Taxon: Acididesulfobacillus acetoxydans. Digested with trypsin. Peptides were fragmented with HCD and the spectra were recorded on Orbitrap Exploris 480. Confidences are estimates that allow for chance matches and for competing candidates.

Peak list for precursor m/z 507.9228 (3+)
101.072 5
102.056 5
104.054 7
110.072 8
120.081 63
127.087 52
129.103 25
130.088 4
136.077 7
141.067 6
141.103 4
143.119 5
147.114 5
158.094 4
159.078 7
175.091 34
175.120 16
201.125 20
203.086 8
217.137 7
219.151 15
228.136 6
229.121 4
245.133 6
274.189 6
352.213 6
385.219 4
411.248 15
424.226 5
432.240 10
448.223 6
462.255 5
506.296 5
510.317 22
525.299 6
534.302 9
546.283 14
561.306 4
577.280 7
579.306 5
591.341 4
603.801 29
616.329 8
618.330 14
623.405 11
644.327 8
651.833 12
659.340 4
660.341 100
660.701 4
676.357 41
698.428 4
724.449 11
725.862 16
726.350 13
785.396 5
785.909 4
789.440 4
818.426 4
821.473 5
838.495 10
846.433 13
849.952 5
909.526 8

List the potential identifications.
1) AMIDRMQPFWAR (0.99)

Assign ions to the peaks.
660.341 y10^2+, 120.081 imm. F, 676.357 y5, 175.091 a2, 603.801 y9^2+, 201.125 internal ID-CO, 725.862 y11^2+, 175.120 y1, 546.283 y8^2+, 651.833 y10-NH3^2+, 432.240 y3, 203.086 b2, 104.054 imm. M, 217.137 internal MI-CO, 245.133 internal MI, 579.306 y4, 101.072 imm. Q, 229.121 internal ID, 385.219 internal IDR, 158.094 y1-NH3

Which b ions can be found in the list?
b2.

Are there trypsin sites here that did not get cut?
The count is 1, after R5.

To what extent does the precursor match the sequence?
m/z calculated: 507.9200. Resulting error: +5.6 ppm.

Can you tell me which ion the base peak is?
The ion y10^2+ accounts for m/z 660.341: the last 10 residues (IDRMQPFWAR), charge 2+.